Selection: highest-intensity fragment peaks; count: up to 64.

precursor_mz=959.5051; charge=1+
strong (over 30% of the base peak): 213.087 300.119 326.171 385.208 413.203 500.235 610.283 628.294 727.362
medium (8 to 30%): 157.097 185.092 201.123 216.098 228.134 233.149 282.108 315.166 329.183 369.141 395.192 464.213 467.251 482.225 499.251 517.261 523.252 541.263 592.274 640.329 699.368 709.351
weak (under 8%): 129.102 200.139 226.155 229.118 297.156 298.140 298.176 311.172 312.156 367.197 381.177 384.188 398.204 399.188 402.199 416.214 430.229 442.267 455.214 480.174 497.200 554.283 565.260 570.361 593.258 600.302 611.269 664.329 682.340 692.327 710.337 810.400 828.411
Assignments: 233.15: y2, 185.09: b2, 300.12: b3, 413.20: b4, 500.24: b5, 628.29: b6, 727.36: b7, 828.41: b8, 442.27: y4-H2O, 395.19: b4-H2O, 482.23: b5-H2O, 610.28: b6-H2O, 611.27: b6-NH3, 709.35: b7-H2O, 710.34: b7-NH3, 810.40: b8-H2O, 157.10: a2, 385.21: a4, 600.30: a6, 699.37: a7, 200.14: internal QV-CO, 201.12: internal LS, 213.09: internal PD, 216.10: internal SQ, 228.13: internal QV, 229.12: internal DL, 297.16: internal SQV-H2O, 311.17: internal LSQ-H2O, 315.17: internal SQV, 326.17: internal PDL, 329.18: internal LSQ, 416.21: internal SQVT, 541.26: internal PDLSQ, 640.33: internal PDLSQV
Candidates, best first:
* SPDLSQVTL (99%)
PTMs: none
Elemental formula: C41H70N10O16
Calculated mass: 958.4971 Da
Precursor mass error: +0.7 ppm
Matched intensity: 76%
Backbone bonds with an ion: 7 of 8
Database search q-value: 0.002
Protein match: Coagulation factor V (F5, P12259)
Species: Homo sapiens
Stretches of unproven order: S1-P2

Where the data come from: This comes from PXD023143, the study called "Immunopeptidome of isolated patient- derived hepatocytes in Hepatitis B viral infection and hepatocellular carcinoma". The origin of the sample is Homo sapiens. Recorded for this sample: extract: HLA-I bound peptides (immunoprecipitation). Take into account that no protease digestion was applied to these peptides. Run on Orbitrap Fusion Lumos, fragmented with HCD.